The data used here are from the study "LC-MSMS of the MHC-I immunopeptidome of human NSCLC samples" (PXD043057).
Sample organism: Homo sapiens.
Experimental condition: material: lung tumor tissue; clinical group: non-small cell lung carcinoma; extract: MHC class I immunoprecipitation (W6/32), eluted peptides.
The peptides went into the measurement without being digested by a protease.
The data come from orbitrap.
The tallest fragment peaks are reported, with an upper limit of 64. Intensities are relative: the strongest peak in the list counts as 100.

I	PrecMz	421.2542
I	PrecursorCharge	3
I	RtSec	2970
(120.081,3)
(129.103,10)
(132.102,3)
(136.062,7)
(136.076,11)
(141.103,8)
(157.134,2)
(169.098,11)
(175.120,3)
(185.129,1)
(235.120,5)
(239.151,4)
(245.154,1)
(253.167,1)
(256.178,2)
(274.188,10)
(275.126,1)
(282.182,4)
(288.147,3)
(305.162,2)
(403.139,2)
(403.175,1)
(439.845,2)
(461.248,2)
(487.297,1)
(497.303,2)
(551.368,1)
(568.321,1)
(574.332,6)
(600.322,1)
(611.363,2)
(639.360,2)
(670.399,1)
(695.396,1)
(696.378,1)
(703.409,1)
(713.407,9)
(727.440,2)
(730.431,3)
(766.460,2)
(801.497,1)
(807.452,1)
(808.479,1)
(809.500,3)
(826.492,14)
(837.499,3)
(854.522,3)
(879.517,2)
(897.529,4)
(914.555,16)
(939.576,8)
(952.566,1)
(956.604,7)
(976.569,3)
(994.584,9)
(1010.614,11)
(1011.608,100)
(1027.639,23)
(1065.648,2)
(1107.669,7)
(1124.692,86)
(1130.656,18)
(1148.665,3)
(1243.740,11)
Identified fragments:
- y1, 132.10
- y4, 487.30
- y5, 574.33
- y6, 730.43
- y8, 956.60
- y9, 1027.64
- y10, 1124.69
- b2, 235.12
- b10, 1130.66
- y6-NH3, 713.41
- y7-NH3, 826.49
- y8-NH3, 939.58
- y9-NH3, 1010.61
- y10-NH3, 1107.67
- b3-H2O, 288.15
- internal PA-CO, 141.10
- internal AI-CO, 157.13
- internal PA, 169.10
- internal AI, 185.13
- internal PAI, 282.18
- internal PAILR, 551.37
Proposed sequence: HPAILRSQARL [99%]
Modifications: none; Calculated monoisotopic mass: 1260.7415 Da; Mass error: -0.6 ppm; Matched intensity: 49%; Cleavages seen: 7 of 10; From protein: Platelet-derived growth factor receptor beta (PDGFRB, P09619); Location: 982-992; Organism: Homo sapiens; Measured neutral mass: 1260.741 Da; Residues whose order the peaks leave open: Q8-R10